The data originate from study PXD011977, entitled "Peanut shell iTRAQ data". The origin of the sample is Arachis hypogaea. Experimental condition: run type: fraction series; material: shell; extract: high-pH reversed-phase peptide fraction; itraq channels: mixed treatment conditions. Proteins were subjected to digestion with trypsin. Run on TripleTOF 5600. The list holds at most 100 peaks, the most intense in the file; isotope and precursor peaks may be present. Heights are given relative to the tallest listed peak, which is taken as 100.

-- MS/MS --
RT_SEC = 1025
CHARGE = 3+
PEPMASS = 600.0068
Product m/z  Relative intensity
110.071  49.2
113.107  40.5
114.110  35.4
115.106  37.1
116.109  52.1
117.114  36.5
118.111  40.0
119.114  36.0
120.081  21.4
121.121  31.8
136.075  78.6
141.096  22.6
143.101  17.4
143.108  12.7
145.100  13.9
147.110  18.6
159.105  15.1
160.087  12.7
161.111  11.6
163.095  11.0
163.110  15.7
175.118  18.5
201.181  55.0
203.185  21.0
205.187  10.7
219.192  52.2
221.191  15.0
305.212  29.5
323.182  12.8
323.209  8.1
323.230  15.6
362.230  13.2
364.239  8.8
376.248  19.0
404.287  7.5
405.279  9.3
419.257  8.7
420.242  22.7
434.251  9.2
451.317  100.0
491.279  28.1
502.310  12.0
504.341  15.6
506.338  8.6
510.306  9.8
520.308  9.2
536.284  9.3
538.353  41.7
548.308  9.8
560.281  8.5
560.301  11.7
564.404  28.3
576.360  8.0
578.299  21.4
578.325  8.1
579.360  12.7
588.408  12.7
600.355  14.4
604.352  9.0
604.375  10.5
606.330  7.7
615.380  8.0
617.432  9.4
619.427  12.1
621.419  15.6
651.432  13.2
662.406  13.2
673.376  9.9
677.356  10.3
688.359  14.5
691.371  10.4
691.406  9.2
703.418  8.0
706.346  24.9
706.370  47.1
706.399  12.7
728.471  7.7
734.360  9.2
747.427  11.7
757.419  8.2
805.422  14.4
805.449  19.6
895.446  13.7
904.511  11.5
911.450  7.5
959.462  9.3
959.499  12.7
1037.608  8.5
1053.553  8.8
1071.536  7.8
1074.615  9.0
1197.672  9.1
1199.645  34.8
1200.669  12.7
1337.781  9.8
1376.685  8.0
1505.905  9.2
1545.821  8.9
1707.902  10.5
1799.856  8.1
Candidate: [+304.2054]-NTADVVNELSK[+304.2054]
Probability correct: 99%
Modified residues: an iTRAQ 8-plex tag on the N-terminus and an iTRAQ 8-plex tag on K11
Theoretical neutral mass: 1797.0094 Da
Intensity explained: 33%
Cleavages seen: 9 of 10
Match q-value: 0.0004
Protein match: Metalloenzyme domain-containing protein (Ahy_A04g017392, A0A445DAV0)
Protein positions: 198-208
Precursor neutral mass: 1796.999 Da
Stretches of unproven order: N7-E8
Interpreted peaks: 451.32 is y1, 538.35 is y2, 651.43 is y3, 604.35 is y8^2, 419.26 is b1, 520.31 is b2, 706.37 is b4, 805.45 is b5, 904.51 is b6, 688.36 is b4-18, 305.21 is cleaved tag, 113.11 is reporter ion, 114.11 is reporter ion, 115.11 is reporter ion, 116.11 is reporter ion, 117.11 is reporter ion, 118.11 is reporter ion, 119.11 is reporter ion, 121.12 is reporter ion